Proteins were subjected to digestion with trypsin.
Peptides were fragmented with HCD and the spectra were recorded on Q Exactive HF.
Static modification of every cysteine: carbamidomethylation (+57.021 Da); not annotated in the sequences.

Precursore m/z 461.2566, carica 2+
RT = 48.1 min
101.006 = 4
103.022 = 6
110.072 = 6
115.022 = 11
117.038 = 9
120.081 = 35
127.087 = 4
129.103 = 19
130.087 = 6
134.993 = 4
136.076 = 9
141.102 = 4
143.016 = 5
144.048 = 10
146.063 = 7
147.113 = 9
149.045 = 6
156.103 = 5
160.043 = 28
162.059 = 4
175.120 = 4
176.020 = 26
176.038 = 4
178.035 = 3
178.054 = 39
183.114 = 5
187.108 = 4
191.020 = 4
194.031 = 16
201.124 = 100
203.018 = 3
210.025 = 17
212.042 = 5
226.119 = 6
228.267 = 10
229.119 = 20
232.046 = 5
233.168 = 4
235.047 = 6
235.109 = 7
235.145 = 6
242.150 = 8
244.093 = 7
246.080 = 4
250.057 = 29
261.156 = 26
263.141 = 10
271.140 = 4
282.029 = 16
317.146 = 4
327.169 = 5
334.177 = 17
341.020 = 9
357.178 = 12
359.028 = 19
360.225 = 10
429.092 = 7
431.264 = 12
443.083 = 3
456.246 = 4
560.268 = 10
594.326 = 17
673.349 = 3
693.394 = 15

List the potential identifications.
DIVYAVNK
Conf.: 99%

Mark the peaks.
{"147.113": "y1", "261.156": "y2", "360.225": "y3", "431.264": "y4", "594.326": "y5", "693.394": "y6", "229.119": "b2", "129.103": "y1-H2O", "130.087": "y1-NH3", "201.124": "a2", "334.177": "int. VYA", "136.076": "imm. Y"}